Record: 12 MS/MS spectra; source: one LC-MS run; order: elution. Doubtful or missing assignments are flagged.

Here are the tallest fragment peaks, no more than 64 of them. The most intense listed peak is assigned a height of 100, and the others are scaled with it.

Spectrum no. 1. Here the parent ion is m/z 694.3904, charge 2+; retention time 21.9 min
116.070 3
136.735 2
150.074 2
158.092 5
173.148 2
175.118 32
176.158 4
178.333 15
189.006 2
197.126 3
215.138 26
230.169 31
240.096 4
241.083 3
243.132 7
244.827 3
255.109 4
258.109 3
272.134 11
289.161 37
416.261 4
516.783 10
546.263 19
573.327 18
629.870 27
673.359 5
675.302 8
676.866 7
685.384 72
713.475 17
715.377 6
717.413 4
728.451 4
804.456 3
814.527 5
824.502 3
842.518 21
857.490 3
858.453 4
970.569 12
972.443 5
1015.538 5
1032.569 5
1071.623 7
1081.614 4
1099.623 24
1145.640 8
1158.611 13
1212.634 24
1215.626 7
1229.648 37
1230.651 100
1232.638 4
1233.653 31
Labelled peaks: 175.118 (y(1) +R) | 289.161 (y(2) +N) | 546.263 (y(4) +QE) | 675.302 (y(5) +E) | 1032.569 (y(6) +K(+229.16)) | 516.783 (y(6)^2) | 1145.640 (y(7) +L) | 573.327 (y(7)^2) | 629.870 (y(8)^2 +I) | 243.132 (b(2) +EI) | 713.475 (b(4) +LK(+229.16)) | 842.518 (b(5) +E) | 970.569 (b(6) +Q) | 1099.623 (b(7) +E) | 158.092 (y(1)-NH3) | 272.134 (y(2)-NH3) | 1015.538 (y(6)-NH3) | 824.502 (b(5)-H2O) | 1081.614 (b(7)-H2O) | 215.138 (a(2)) | 814.527 (a(5)) | 1071.623 (a(7)) | 685.384 (parent-H2O^2) | 240.096 (internal EQ-H2O) | 258.109 (internal EQ) | 728.451 (internal LK(+229.16)EQ) | 230.169 (tag ion)
Top candidate: EILK(+229.16)EQENR
Confidence in the match: high
Alternative assignments: nothing close
Modified residues: a TMT 6/10/11-plex tag on K4
Molecular formula: C56[13C]4H103N16[15N]O20
Calculated mass: 1386.7670 Da
Mass error: -0.5 ppm
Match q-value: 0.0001
Observed mass: 1386.766 Da

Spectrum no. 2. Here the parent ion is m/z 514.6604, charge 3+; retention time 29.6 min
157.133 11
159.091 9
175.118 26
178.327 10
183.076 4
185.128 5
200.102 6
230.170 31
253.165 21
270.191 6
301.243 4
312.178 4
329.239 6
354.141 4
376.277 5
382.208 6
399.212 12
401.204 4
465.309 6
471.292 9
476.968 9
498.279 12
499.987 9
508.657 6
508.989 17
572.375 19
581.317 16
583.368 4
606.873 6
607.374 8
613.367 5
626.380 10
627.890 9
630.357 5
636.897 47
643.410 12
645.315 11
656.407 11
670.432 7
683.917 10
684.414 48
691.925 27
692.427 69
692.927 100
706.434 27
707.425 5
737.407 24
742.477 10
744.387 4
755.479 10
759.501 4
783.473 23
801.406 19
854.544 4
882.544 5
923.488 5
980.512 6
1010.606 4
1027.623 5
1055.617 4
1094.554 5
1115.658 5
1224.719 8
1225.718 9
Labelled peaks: 175.118 (y(1) +R) | 759.501 (y(4) +VQK(+229.16)) | 465.309 (y(6)^2 +AV) | 572.375 (y(8)^2 +LT) | 636.897 (y(9)^2 +E) | 476.968 (y(10)^3 +R) | 270.191 (b(2) +IR) | 613.367 (b(5) +ELT) | 684.414 (b(6) +A) | 783.473 (b(7) +V) | 882.544 (b(8) +V) | 1010.606 (b(9) +Q) | 643.410 (y(3)-NH3) | 742.477 (y(4)-NH3) | 627.890 (y(9)-H2O^2) | 706.434 (y(10)-NH3^2) | 253.165 (b(2)-NH3) | 382.208 (b(3)-NH3) | 656.407 (a(6)) | 755.479 (a(7)) | 854.544 (a(8)) | 508.657 (parent-H2O^3) | 508.989 (parent-NH3^3) | 230.170 (tag ion)
Top candidate: IRELTAVVQK(+229.16)R
Confidence in the match: high
Alternative assignments: nothing close
Modified residues: a TMT 6/10/11-plex tag on K10
Molecular formula: C65[13C]4H125N20[15N]O18
Calculated mass: 1540.9616 Da
Mass error: -1.4 ppm
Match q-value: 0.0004
Observed mass: 1540.959 Da

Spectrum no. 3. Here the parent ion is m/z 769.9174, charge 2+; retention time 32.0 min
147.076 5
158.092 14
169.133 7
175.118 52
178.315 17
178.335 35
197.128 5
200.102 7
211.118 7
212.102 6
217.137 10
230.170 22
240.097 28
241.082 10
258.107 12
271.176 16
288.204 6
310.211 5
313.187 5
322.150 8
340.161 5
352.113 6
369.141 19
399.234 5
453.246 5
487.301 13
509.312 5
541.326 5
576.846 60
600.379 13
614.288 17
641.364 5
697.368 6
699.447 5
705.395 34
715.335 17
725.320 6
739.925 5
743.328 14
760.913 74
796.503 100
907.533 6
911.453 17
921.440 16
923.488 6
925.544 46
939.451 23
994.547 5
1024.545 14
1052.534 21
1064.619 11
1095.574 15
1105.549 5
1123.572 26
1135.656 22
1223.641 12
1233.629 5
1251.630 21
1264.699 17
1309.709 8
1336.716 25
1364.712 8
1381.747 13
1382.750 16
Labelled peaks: 175.118 (y(1) +R) | 288.204 (y(2) +L) | 487.301 (y(4) +AQ) | 600.379 (y(5) +L) | 699.447 (y(6) +V) | 796.503 (y(7) +P) | 925.544 (y(8) +E) | 541.326 (y(9)^2 +R) | 576.846 (y(10)^2 +A) | 641.364 (y(11)^2 +E) | 705.395 (y(12)^2 +Q) | 258.107 (b(2) +EQ) | 614.288 (b(5) +EAR) | 743.328 (b(6) +E) | 939.451 (b(8) +PV) | 1052.534 (b(9) +L) | 1123.572 (b(10) +A) | 1251.630 (b(11) +Q) | 1364.712 (b(12) +L) | 158.092 (y(1)-NH3) | 271.176 (y(2)-NH3) | 399.234 (y(3)-NH3) | 907.533 (y(8)-H2O) | 1064.619 (y(9)-NH3) | 1135.656 (y(10)-NH3) | 1264.699 (y(11)-NH3) | 240.097 (b(2)-H2O) | 241.082 (b(2)-NH3) | 369.141 (b(3)-H2O) | 725.320 (b(6)-H2O) | 921.440 (b(8)-H2O) | 1233.629 (b(11)-H2O) | 715.335 (a(6)) | 911.453 (a(8)) | 1024.545 (a(9)) | 1095.574 (a(10)) | 1223.641 (a(11)) | 1336.716 (a(12)) | 760.913 (parent-H2O^2) | 169.133 (internal PV-CO) | 197.128 (internal PV) | 200.102 (internal AQ) | 310.211 (internal PVL) | 313.187 (internal LAQ)
Top candidate: EQEAREPVLAQLR
Confidence in the match: high
Alternative assignments: nothing close
Modified residues: none
Molecular formula: C65H111N21O22
Calculated mass: 1537.8213 Da
Mass error: -0.7 ppm
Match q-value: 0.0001
Observed mass: 1537.820 Da

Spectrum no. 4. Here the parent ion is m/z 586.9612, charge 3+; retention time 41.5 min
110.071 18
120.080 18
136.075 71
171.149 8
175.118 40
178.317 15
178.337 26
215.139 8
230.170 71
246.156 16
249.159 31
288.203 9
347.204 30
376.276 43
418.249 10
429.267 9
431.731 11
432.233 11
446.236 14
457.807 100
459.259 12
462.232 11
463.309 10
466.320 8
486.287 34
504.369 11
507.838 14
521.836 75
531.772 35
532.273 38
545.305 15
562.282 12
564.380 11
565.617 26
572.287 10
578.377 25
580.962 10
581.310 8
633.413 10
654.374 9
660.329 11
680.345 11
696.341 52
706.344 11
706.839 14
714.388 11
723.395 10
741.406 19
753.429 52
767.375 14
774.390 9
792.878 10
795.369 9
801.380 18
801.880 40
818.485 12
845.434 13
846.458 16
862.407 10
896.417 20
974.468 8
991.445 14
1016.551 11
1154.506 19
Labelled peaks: 175.118 (y(1) +R) | 347.204 (y(3) +AT) | 462.232 (y(4) +D) | 431.731 (y(7)^2 +MLR) | 531.772 (y(9)^2 +AE) | 418.249 (b(2) +(+229.16)-ST) | 581.310 (b(3) +Y) | 696.341 (b(4) +D) | 767.375 (b(5) +A) | 896.417 (b(6) +E) | 706.344 (b(10)^2) | 714.388 (y(6)-NH3) | 845.434 (y(7)-NH3) | 974.468 (y(8)-NH3) | 136.075 (imm(Y)) | 230.170 (tag ion) | 432.233 (y(7)^2 M+1) | 532.273 (y(9)^2 M+1)
Top candidate: (+229.16)-STYDAEMLRDATR with an M+1 precursor
Confidence in the match: high
Alternative assignments: nothing close
Modified residues: a TMT 6/10/11-plex tag on the N-terminus
Molecular formula: C70[13C]4H121N20[15N]O26S
Calculated mass: 1756.8617 Da
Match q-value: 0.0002
Observed mass: 1757.862 Da (M+1 peak)

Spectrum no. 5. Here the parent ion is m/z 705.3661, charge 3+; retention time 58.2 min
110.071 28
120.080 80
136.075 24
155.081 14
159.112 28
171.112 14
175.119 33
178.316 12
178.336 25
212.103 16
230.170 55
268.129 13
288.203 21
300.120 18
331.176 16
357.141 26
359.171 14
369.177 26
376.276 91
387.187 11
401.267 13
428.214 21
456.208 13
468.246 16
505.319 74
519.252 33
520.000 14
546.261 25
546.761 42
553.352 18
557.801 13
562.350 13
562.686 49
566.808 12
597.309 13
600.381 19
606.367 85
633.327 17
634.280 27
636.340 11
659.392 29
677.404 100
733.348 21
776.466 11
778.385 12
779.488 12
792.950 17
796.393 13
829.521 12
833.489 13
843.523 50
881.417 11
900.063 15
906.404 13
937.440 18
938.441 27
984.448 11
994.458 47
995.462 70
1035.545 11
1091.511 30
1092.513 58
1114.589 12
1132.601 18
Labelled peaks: 175.119 (y(1) +R) | 519.252 (y(4) +TQD) | 634.280 (y(5) +D) | 733.348 (y(6) +V) | 937.440 (y(8) +GF) | 994.458 (y(9) +G) | 1091.511 (y(10) +P) | 546.261 (y(10)^2) | 120.080 (imm(F)) | 230.170 (tag ion) | 546.761 (y(10)^2 M+1) | 938.441 (y(8) M+1) | 995.462 (y(9) M+1) | 1092.513 (y(10) M+1)
Top candidate: (+229.16)-FDGRLGFPGGFVDTQDR with an M+1 precursor
Confidence in the match: low
Alternative assignments: nothing close
Observed mass: 2113.076 Da (M+1 peak)

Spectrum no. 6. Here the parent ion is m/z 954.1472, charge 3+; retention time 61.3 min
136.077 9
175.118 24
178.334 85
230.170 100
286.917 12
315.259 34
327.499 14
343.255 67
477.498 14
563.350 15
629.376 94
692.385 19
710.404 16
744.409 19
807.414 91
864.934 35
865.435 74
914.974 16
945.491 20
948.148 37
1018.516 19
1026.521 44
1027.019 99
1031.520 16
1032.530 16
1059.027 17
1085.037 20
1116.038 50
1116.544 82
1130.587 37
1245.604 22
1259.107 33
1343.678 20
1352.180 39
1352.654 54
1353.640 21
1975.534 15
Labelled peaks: 175.118 (y(1) +R) | 629.376 (y(5)) | 744.409 (y(6) +D) | 1031.520 (y(9) +SAE) | 1130.587 (y(10) +V) | 1245.604 (y(11) +D) | 1026.521 (y(17)^2) | 343.255 (b(1) +(+229.16)-I) | 692.385 (b(4) +YGE) | 807.414 (b(5) +N(+0.98)) | 864.934 (b(12)^2) | 945.491 (y(15)-H2O^2) | 315.259 (a(1)) | 136.077 (imm(Y)) | 230.170 (tag ion) | 865.435 (b(12)^2 M+1) | 1027.019 (y(17)^2 M+1) | 1032.530 (y(9) M+1)
Top candidate: (+229.16)-IYGEN(+0.98)GSK(+229.16)SMSDVSAEDVQNLR with an M+2 precursor
Confidence in the match: fairly high
Alternative assignments: nothing close
Modified residues: a TMT 6/10/11-plex tag on the N-terminus, deamidation on N5 and a TMT 6/10/11-plex tag on K8
Molecular formula: C114[13C]8H198N30[15N]2O44S
Calculated mass: 2857.4169 Da
Observed mass: 2859.420 Da (M+2 peak)

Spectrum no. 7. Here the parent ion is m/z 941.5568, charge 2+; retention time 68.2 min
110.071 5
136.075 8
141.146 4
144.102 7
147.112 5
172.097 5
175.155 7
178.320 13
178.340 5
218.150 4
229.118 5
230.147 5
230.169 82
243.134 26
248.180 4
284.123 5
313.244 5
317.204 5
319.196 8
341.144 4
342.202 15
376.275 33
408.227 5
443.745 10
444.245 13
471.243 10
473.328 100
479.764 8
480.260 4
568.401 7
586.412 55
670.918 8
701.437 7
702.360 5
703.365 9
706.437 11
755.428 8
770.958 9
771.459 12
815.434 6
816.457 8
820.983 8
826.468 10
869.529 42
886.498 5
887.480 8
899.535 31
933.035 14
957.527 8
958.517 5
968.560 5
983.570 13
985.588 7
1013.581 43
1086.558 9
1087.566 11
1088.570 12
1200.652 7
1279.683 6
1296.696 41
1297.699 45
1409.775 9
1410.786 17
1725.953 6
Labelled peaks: 376.275 (y(1) +K(+229.16)) | 473.328 (y(2) +P) | 586.412 (y(3) +L) | 701.437 (y(4) +D) | 869.529 (y(6) +PA) | 983.570 (y(7) +N) | 899.535 (b(6)) | 1013.581 (b(7) +N) | 1296.696 (b(10) +PAD) | 1409.775 (b(11) +L) | 568.401 (y(3)-H2O) | 985.588 (a(7)) | 933.035 (parent-NH3^2) | 229.118 (internal VE) | 284.123 (internal PAD) | 230.169 (tag ion) | 1297.699 (b(10) M+1)
Top candidate: (+229.16)-VAVEAK(+72.02)NPADLPK(+229.16)
Confidence in the match: medium
Alternative assignments: nothing close
Observed mass: 1881.099 Da

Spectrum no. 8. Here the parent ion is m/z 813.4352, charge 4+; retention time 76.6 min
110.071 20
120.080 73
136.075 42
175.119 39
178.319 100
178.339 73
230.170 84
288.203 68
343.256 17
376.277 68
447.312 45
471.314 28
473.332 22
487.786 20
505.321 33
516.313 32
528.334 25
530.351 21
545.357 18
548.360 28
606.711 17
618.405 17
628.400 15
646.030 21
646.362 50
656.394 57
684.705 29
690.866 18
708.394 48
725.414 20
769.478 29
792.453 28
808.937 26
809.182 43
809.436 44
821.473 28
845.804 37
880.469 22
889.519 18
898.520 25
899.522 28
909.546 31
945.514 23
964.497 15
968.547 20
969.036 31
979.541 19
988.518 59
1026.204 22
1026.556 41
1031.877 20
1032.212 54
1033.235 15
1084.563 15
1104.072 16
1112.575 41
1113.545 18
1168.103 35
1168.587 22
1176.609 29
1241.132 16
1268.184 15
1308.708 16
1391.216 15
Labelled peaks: 175.119 (y(1) +R) | 288.203 (y(2) +L) | 968.547 (y(14)^2) | 646.030 (y(14)^3) | 343.256 (b(1) +(+229.16)-L) | 471.314 (b(2) +Q) | 528.334 (b(3) +G) | 656.394 (b(4) +Q) | 769.478 (b(5) +L) | 898.520 (b(6) +E) | 628.400 (a(4)) | 136.075 (imm(Y)) | 230.170 (tag ion) | 646.362 (y(14)^3 M+1) | 899.522 (b(6) M+1)
Top candidate: (+229.16)-LQGQLEQGDDTAAERLEK(+229.16)VYEELR with an M+2 precursor
Confidence in the match: fairly high
Alternative assignments: nothing close
Modified residues: a TMT 6/10/11-plex tag on the N-terminus and a TMT 6/10/11-plex tag on K18
Molecular formula: C134[13C]8H232N36[15N]2O48
Calculated mass: 3247.7090 Da
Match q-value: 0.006
Observed mass: 3249.712 Da (M+2 peak)

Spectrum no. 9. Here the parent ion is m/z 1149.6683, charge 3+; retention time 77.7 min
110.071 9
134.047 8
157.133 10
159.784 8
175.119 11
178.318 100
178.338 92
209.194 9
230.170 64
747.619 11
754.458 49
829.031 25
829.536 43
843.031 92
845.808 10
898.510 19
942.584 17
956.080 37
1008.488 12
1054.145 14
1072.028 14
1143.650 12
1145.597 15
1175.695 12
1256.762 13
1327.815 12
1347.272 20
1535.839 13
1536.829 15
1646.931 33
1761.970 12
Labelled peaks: 175.119 (y(1) +R) | 754.458 (y(7)) | 1535.839 (y(14)) | 1256.762 (b(7)) | 1327.815 (b(8) +A) | 843.031 (b(9)^2 +K(+229.16)) | 956.080 (b(11)^2 +PE) | 1054.145 (b(13)^2 +PV) | 1143.650 (parent-NH3^3) | 230.170 (tag ion)
Top candidate: (+229.16)-VK(+229.16)EQLEAAK(+229.16)PEPVIEEVDLANLAPR with an M+1 precursor
Confidence in the match: fairly high
Alternative assignments: nothing close
Modified residues: a TMT 6/10/11-plex tag on the N-terminus, a TMT 6/10/11-plex tag on K2 and a TMT 6/10/11-plex tag on K9
Molecular formula: C146[13C]12H264N35[15N]3O46
Calculated mass: 3444.9801 Da
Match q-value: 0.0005
Observed mass: 3445.983 Da (M+1 peak)

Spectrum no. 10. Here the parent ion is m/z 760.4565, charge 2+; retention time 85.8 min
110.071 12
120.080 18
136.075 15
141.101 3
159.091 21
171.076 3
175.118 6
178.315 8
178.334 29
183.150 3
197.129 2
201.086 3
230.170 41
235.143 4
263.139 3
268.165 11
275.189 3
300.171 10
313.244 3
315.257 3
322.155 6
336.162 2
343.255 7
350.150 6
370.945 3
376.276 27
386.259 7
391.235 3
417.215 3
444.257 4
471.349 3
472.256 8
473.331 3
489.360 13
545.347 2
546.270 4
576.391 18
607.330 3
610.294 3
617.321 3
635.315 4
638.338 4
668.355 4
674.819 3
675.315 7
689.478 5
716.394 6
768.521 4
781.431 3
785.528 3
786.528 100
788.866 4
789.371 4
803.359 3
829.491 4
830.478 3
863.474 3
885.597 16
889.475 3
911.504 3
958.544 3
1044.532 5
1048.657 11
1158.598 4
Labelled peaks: 376.276 (y(1) +K(+229.16)) | 489.360 (y(2) +L) | 576.391 (y(3) +S) | 689.478 (y(4) +L) | 786.528 (y(5) +P) | 885.597 (y(6) +V) | 1048.657 (y(7) +Y) | 472.256 (b(4)) | 635.315 (b(5) +Y) | 471.349 (y(2)-H2O) | 768.521 (y(5)-H2O) | 268.165 (b(3)-H2O) | 444.257 (a(4)) | 197.129 (internal VP) | 235.143 (internal YV-CO) | 263.139 (internal YV) | 300.171 (internal LW) | 322.155 (internal WY-CO) | 350.150 (internal WY) | 546.270 (internal WYVP) | 136.075 (imm(Y)) | 159.091 (imm(W)) | 230.170 (tag ion)
Top candidate: ATLWYVPLSLK(+229.16)
Confidence in the match: high
Alternative assignments: nothing close
Modified residues: a TMT 6/10/11-plex tag on K11
Molecular formula: C72[13C]4H119N14[15N]O17
Calculated mass: 1518.9013 Da
Mass error: -1.9 ppm
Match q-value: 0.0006
Observed mass: 1518.898 Da

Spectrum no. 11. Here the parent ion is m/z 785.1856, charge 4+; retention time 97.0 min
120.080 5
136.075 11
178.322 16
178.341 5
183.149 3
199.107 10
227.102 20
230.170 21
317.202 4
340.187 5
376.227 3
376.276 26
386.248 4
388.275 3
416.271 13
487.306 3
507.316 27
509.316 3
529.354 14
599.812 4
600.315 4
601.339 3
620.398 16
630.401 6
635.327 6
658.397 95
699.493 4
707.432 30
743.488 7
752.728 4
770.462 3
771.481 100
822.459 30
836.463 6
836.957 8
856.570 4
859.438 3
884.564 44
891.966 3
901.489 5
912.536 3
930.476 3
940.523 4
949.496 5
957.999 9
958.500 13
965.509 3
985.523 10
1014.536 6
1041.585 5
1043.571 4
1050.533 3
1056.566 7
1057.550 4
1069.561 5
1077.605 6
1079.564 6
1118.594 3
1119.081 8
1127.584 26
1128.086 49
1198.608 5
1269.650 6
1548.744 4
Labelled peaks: 376.276 (y(1) +K(+229.16)) | 507.316 (y(2) +M) | 620.398 (y(3) +L) | 707.432 (y(4) +S) | 822.459 (y(5) +N(+0.98)) | 985.523 (y(6) +Y) | 1056.566 (y(7) +A) | 836.463 (y(10)^2 +K(+229.16)EE) | 957.999 (y(12)^2 +NE) | 1014.536 (y(13)^2 +L) | 1127.584 (y(15)^2 +PE) | 317.202 (b(1) +(+229.16)-S) | 416.271 (b(2) +V) | 529.354 (b(3) +L) | 658.397 (b(4) +E) | 771.481 (b(5) +L) | 884.564 (b(6) +I) | 1041.585 (b(14)^2) | 891.966 (y(11)-H2O^2) | 1119.081 (y(15)-NH3^2) | 388.275 (a(2)) | 630.401 (a(4)) | 743.488 (a(5)) | 856.570 (a(6)) | 199.107 (internal PE-CO) | 227.102 (internal PE) | 340.187 (internal IPE) | 487.306 (internal EK(+229.16)) | 940.523 (internal PELNEK(+229.16)) | 136.075 (imm(Y)) | 230.170 (tag ion) | 958.500 (y(12)^2 M+1) | 1128.086 (y(15)^2 M+1)
Top candidate: (+229.16)-SVLELIPELNEK(+229.16)EEAYN(+0.98)SLMK(+229.16)
Confidence in the match: high
Alternative assignments: nothing close
Modified residues: a TMT 6/10/11-plex tag on the N-terminus, a TMT 6/10/11-plex tag on K12, deamidation on N17 and a TMT 6/10/11-plex tag on K21
Molecular formula: C132[13C]12H236N27[15N]3O44S
Calculated mass: 3136.7186 Da
Mass error: -1.7 ppm
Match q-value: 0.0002
Observed mass: 3136.713 Da

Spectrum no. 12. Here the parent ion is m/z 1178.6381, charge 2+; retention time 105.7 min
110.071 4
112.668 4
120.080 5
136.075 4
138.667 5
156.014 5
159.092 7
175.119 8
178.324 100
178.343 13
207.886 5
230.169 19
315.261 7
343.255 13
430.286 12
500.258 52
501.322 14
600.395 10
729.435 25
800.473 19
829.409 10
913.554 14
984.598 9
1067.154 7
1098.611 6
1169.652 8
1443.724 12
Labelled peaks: 175.119 (y(1) +R) | 500.258 (y(5)) | 1443.724 (y(15)) | 343.255 (b(1) +(+229.16)-L) | 430.286 (b(2) +S) | 501.322 (b(3) +A) | 600.395 (b(4) +V) | 729.435 (b(5) +E) | 800.473 (b(6) +A) | 913.554 (b(7) +I) | 984.598 (b(8) +A) | 315.261 (a(1)) | 230.169 (tag ion)
Top candidate: (+229.16)-LSAVEAIANAISVVSSN(+0.98)GPGNR
Confidence in the match: fairly high
Alternative assignments: nothing close
Modified residues: a TMT 6/10/11-plex tag on the N-terminus and deamidation on N17
Molecular formula: C97[13C]4H171N28[15N]O35
Calculated mass: 2355.2597 Da
Mass error: +0.8 ppm
Observed mass: 2355.262 Da

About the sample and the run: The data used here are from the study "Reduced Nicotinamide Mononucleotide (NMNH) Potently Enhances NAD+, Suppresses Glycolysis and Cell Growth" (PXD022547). The sample was obtained from Homo sapiens. Proteins extracted in 8 M urea, reduced, alkylated, trypsin digested 14 h, TMT sixplex labelled, pooled, desalted, HPLC fractionated; nano-LC-MS/MS on Orbitrap Fusion Lumos in data-dependent acquisition. Recorded for this sample: material: cultured cells. The protease used was trypsin. How were the spectra acquired? On Orbitrap Fusion Lumos, using HCD.